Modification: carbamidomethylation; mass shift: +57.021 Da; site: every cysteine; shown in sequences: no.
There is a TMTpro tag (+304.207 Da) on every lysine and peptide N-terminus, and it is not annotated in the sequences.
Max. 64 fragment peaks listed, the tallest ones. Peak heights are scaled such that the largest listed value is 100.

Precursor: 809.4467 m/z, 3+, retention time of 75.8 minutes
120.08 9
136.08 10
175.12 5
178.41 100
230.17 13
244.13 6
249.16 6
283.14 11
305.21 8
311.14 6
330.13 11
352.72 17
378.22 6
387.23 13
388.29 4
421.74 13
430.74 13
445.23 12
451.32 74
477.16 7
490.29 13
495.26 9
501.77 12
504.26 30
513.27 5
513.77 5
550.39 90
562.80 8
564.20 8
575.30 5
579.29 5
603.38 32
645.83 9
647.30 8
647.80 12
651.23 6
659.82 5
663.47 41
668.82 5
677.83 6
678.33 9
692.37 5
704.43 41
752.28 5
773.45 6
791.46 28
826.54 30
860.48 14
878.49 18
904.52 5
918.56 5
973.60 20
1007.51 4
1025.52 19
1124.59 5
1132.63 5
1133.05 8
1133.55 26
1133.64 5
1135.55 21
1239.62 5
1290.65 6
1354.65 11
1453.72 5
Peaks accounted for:
y1 451.32
y2 550.39
y3 663.47
y4 826.54
y5 973.60
b2 490.29
b3 603.38
b4 704.43
b5 791.46
b6 878.49
b7 1025.52
b8 1124.59
b9 1239.62
b10 1354.65
b11 1453.72
b5-H2O 773.45
b6-H2O 860.48
b7-H2O 1007.51
b10-CH4SO 1290.65
internal-FY-CO 283.14
internal-FY 311.14
internal-VDD 330.13
internal-M(+15.99)VDD 477.16
immonium F 120.08
immonium Y 136.08
whole tag 305.21
Match: GQLTSSM(+15.99)VDDVFYIVK (99%)
Modifications: oxidation on M7
Formula: C97[13C]14H178N20[15N]4O33S
Monoisotopic mass: 2425.3060 Da
Share of listed intensity explained: 54%
Bond coverage: 14 of 15
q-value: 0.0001
From protein: Conserved oligomeric Golgi complex subunit 4 (COG4, Q9H9E3)
Taxon: Homo sapiens

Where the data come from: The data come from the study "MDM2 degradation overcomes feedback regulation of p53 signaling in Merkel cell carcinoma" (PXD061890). The material is from Homo sapiens. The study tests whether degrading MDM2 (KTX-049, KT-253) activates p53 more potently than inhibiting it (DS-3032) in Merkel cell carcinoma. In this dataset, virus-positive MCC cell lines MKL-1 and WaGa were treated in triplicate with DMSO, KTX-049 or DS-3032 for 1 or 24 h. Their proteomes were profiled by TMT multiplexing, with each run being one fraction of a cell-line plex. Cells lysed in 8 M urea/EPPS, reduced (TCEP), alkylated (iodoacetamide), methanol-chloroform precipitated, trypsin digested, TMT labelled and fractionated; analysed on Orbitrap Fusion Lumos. The proteins underwent trypsin digestion. Instrument used: Orbitrap Fusion Lumos. Fragmentation used: HCD.